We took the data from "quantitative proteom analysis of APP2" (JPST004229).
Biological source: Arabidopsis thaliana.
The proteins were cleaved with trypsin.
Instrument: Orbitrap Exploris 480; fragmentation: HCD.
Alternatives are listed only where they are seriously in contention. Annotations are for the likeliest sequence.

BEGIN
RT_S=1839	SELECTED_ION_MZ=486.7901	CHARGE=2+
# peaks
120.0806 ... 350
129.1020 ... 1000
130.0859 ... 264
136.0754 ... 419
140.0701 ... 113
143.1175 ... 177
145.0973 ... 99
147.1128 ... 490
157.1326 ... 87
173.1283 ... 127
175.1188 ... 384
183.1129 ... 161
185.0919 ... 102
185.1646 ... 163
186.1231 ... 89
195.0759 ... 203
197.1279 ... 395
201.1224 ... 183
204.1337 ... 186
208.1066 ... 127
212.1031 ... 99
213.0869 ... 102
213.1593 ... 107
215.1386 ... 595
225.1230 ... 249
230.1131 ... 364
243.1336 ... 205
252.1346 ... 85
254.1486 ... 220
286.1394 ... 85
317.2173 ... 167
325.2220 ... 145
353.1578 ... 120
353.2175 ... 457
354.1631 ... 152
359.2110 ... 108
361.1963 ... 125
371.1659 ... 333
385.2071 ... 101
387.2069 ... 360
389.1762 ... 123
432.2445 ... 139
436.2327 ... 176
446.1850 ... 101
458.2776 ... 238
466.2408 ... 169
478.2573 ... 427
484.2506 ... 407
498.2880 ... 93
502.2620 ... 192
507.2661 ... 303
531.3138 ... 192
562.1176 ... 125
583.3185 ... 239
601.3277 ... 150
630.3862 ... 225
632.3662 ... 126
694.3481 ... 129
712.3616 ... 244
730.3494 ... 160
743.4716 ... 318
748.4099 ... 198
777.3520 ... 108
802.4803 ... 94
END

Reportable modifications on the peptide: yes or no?
No modifications to list.

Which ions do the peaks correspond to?
| m/z | ion |
|---|---|
| 129.1020 | y1-H2O |
| 147.1128 | y1 |
| 230.1131 | b2 |
| 743.4716 | y7 |
| 130.0859 | y1-NH3 |
| 630.3862 | y6 |
| 531.3138 | y5 |
| 317.2173 | y3 |
| 432.2445 | y4 |
| 213.0869 | b2-NH3 |
| 212.1031 | b2-H2O |

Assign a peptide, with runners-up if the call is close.
TQLVVDAVK [0.99]

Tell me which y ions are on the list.
y1, y3, y4, y5, y6 and y7.

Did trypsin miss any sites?
Zero missed sites.

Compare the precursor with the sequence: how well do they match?
By calculation the m/z is 486.7898, which means an error of +0.5 ppm.